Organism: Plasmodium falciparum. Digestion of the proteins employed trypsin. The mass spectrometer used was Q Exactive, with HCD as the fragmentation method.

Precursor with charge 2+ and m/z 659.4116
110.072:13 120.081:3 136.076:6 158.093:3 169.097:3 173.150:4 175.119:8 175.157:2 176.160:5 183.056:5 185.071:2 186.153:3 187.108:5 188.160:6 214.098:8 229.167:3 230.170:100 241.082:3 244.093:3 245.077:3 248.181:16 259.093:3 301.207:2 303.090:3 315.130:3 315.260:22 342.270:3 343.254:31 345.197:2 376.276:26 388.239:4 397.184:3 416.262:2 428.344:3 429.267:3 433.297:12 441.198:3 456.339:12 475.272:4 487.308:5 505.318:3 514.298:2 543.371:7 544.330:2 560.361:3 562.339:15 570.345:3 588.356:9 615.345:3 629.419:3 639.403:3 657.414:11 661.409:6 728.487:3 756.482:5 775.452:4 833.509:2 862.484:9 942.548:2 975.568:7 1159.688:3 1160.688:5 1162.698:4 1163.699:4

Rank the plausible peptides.
(tmt)-IISNVGEK(tmt)
Chance of being right: 99%
Competing matches: none

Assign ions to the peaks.
376.28 = y1, 505.32 = y2, 562.34 = y3, 661.41 = y4, 775.45 = y5, 862.48 = y6, 975.57 = y7, 343.25 = b1, 456.34 = b2, 543.37 = b3, 657.41 = b4, 756.48 = b5, 942.55 = b7, 487.31 = y2-H2O, 544.33 = y3-H2O, 639.40 = b4-H2O, 315.26 = a1, 428.34 = a2, 629.42 = a4, 728.49 = a5, 230.17 = tag ion